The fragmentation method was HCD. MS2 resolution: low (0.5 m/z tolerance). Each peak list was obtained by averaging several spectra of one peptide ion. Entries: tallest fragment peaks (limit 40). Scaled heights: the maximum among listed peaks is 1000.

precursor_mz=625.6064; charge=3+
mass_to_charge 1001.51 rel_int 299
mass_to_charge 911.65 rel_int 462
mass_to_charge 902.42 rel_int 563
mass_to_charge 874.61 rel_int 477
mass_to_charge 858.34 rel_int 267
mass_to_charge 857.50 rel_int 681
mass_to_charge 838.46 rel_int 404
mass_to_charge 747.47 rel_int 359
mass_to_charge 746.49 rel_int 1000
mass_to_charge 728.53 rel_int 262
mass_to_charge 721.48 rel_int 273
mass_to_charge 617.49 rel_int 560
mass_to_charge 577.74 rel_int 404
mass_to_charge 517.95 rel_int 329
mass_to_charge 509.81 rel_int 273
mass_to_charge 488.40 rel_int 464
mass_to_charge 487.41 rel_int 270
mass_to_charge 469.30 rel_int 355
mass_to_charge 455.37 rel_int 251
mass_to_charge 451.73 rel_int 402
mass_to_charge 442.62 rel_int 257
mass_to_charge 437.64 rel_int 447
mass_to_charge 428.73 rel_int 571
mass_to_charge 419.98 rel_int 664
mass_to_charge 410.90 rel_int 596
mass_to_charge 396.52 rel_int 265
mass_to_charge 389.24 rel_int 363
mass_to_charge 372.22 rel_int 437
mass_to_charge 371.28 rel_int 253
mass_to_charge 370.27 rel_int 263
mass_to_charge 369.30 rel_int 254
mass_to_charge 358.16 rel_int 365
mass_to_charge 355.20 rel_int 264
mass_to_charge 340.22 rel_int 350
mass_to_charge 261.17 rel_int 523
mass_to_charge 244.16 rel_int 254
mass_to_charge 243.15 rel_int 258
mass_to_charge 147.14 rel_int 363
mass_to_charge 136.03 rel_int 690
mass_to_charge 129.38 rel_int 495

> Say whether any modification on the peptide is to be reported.
Yes, modified as follows: oxidation on M4 and oxidation on M7.

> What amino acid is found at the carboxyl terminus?
K (lysine).

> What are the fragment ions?
y6: 746.49
imm Y: 136.03
b7: 902.42
y5: 617.49
y2: 261.17
y7: 874.61
y4: 488.40
y7^2: 437.64
b7^2: 451.73
b3: 358.16
y1: 147.14
y3: 389.24
y6 13C: 747.47
b3-H2O: 340.22
b8: 1001.51
y8^2 or b4-H2O: 487.41
y6-H2O: 728.53
y2-H2O: 243.15
b7-H2O^2: 442.62
b6-H2O^2: 369.30

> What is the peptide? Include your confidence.
#1 YGHM(ox)YSM(ox)VQEEVQNK (99%)

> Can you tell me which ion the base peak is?
Ion: y6. m/z: 746.49. Corresponds to the last 6 residues (EEVQNK), charge 1+.

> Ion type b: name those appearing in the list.
b3, b7 and b8.